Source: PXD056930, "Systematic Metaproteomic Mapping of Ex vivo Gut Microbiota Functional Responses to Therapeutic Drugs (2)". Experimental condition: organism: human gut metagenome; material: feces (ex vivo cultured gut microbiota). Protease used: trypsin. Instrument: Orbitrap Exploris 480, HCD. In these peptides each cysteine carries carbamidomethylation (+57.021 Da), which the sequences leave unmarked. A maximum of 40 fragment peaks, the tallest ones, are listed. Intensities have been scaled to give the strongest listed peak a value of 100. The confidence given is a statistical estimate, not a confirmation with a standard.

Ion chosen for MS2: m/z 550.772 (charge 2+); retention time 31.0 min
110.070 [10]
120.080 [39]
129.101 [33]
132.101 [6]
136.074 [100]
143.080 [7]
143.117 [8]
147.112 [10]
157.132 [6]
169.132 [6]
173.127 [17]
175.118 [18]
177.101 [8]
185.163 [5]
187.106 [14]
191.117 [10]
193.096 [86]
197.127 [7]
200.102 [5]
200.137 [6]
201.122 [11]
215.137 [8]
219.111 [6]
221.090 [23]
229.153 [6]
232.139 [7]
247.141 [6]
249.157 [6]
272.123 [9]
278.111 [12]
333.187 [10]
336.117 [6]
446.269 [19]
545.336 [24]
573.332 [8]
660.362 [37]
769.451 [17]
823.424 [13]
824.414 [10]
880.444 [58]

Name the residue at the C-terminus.
Lysine, i.e. K.

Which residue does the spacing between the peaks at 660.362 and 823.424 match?
The spacing comes out at 163.062. That corresponds to tyrosine (Y), residue mass 163.063.

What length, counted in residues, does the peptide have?
8 amino acid residues.

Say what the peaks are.
147.112 -> y1 +K, 446.269 -> y3 +WI, 660.362 -> y5 +VD, 823.424 -> y6 +Y, 278.111 -> b2 +YN, 129.101 -> y1-H2O, 136.074 -> Y immonium

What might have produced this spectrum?
YNYVDWIK (confidence 0.95)

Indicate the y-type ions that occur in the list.
y1, y3, y5 and y6.